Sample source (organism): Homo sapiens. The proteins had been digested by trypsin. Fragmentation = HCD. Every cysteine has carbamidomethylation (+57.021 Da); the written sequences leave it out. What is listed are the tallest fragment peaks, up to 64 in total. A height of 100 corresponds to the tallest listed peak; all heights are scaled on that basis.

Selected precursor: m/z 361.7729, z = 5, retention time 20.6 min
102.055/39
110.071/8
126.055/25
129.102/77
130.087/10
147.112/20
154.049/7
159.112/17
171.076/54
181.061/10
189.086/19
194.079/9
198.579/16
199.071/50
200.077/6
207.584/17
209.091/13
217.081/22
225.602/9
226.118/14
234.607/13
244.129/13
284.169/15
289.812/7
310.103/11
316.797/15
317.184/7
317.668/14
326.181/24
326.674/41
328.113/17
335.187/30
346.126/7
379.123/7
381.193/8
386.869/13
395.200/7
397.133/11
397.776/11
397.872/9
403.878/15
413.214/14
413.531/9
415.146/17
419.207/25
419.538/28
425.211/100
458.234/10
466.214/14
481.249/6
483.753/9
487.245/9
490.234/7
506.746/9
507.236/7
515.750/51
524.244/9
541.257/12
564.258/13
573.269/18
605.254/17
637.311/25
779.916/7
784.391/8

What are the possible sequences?
ESESVDKVM(+15.99)DQKEHK
Match probability: 0.99

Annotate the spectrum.
102.055 a1, 110.071 immonium H, 129.102 y1-H2O, 130.087 y1-NH3, 147.112 y1, 189.086 a2, 199.071 b2-H2O, 217.081 b2, 244.129 int(DK), 284.169 y2, 326.181 y5-H2O++, 326.674 y5-NH3++, 328.113 b3-H2O, 335.187 y5++, 346.126 b3, 386.869 y9+++, 395.200 y3-H2O, 413.214 y3, 415.146 b4-H2O, 425.211 y10+++, 458.234 y11+++, 466.214 y7++, 483.753 y8-CH4SO++, 487.245 y12+++, 490.234 int(DKVM(+15.99)), 506.746 y8-H2O++, 507.236 y8-NH3++, 515.750 y8++, 637.311 y10++, 784.391 y6

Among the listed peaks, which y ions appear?
y1, y2, y3, y5, y6, y7, y8, y9, y10, y11 and y12.

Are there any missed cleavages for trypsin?
missed=2; after K7 and K12.

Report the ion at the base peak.
m/z 425.211 is identified as y10+++, representing the last 10 residues (DKVMDQKEHK), charge 3+.